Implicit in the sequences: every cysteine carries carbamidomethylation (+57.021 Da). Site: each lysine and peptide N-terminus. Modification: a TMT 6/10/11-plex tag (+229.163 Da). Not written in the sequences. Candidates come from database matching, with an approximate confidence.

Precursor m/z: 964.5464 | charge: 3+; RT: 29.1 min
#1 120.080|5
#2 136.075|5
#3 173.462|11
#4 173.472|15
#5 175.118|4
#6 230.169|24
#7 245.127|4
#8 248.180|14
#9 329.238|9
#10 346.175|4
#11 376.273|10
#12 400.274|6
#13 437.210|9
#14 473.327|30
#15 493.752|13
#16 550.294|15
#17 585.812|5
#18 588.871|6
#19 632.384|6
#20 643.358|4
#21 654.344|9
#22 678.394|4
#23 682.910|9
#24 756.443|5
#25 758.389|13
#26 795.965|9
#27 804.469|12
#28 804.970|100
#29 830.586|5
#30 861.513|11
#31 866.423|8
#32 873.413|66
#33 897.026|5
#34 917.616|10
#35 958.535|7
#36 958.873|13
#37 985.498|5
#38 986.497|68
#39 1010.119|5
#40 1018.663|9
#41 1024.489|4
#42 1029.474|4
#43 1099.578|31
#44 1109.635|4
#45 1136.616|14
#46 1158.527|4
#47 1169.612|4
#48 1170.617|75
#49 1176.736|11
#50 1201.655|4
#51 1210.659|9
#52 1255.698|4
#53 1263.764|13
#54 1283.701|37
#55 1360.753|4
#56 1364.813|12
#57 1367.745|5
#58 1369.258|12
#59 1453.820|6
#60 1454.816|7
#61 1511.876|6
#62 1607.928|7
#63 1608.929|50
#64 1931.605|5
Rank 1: VANEDDLLAIPFTSGTTSKPK, 99%
Modifications: only the fixed ones; Theoretical neutral mass: 2890.6260 Da; Mass error: -3.0 ppm; Backbone bonds with an ion: 18 of 20; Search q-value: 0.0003; Protein: Uncharacterized protein (CTHT_0070380, G0SHK7); Position in protein: 202-222; Species: Chaetomium thermophilum; Neutral mass: 2890.617 Da; Order taken from the database: N3-E4, G15-T16
Ion assignments: 804.970 is y11++; 1170.617 is b9+; 986.497 is b7+; 873.413 is b6+; 1608.929 is y11+; 1283.701 is b10+; 1099.578 is b8+; 473.327 is y2+; 230.169 is whole tag; 1263.764 is y8+; 958.873 is precursor-NH3+++; 758.389 is b5+; 1364.813 is y9+; 861.513 is y12++; 1176.736 is y7+; 376.273 is y1+; 917.616 is y4+; 329.238 is b1+; 682.910 is y9++; 1018.663 is y5+; 795.965 is y11-H2O++; 958.535 is precursor-H2O+++; 400.274 is b2+; 632.384 is y8++; 1511.876 is y10+; 588.871 is y7++; 897.026 is y13++; 1010.119 is y15++; 756.443 is y10++; 120.080 is immonium F; 830.586 is y3+; 643.358 is b4+; 245.127 is internal PF; 346.175 is internal PFT; 1255.698 is a10+

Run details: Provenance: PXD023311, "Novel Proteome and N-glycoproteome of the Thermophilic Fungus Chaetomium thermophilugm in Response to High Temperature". Origin (species): Thermochaetoides thermophila. Experimental condition: strain: CGMCC 3.17990; material: mycelium; medium: CCM medium; time: 3 days growth; temperature: 30, 50 and 55 °C mixed in one TMT set; fraction: 8. The protein sample was treated with trypsin for digestion. Measured on Q Exactive Plus (HCD).